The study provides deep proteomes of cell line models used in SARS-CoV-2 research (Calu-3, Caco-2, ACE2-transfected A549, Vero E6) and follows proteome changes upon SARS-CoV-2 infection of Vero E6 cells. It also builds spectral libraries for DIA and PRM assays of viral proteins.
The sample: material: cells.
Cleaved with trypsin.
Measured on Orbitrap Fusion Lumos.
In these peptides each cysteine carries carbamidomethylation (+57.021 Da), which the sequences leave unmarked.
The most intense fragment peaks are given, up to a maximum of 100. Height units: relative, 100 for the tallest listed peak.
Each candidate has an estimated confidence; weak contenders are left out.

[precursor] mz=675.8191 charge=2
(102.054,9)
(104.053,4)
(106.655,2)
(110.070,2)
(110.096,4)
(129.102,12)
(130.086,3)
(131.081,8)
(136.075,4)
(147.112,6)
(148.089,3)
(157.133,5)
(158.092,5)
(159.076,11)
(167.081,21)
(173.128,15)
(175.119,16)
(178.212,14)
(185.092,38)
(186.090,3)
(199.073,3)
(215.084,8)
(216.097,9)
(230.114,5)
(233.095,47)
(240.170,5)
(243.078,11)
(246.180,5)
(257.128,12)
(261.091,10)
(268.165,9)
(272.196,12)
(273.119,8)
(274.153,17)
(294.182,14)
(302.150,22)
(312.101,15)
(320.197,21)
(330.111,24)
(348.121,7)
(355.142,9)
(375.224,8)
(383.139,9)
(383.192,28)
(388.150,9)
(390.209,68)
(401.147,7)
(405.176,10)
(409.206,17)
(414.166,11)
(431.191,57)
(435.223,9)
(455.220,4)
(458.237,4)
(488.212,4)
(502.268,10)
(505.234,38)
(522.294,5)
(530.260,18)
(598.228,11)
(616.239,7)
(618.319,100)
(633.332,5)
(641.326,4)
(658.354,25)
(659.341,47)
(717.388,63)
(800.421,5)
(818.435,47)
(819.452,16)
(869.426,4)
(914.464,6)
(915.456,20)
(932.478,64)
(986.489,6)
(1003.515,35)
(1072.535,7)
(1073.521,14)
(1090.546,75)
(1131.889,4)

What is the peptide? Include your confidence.
#1 EMSANTVLDSQR - 99%

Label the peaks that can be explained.
- a1, 102.054
- imm. M, 104.053
- internal SA-28, 131.081
- y1-17, 158.092
- internal SA, 159.076
- y1, 175.119
- internal NT, 216.097
- a2, 233.095
- b2-18, 243.078
- b2, 261.091
- internal SAN, 273.119
- b3-18, 330.111
- b3, 348.121
- y3, 390.209
- b4-18, 401.147
- y4-17, 488.212
- y4, 505.234
- b6-18, 616.239
- y5, 618.319
- y6, 717.388
- y7-18, 800.421
- y7, 818.435
- y8-18, 914.464
- y8-17, 915.456
- y8, 932.478
- y9-17, 986.489
- y9, 1003.515
- y10-18, 1072.535
- y10-17, 1073.521
- y10, 1090.546

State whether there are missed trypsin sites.
No missed sites.

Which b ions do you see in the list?
b2 and b3.

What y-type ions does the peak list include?
y1, y3, y4, y5, y6, y7, y8, y9 and y10.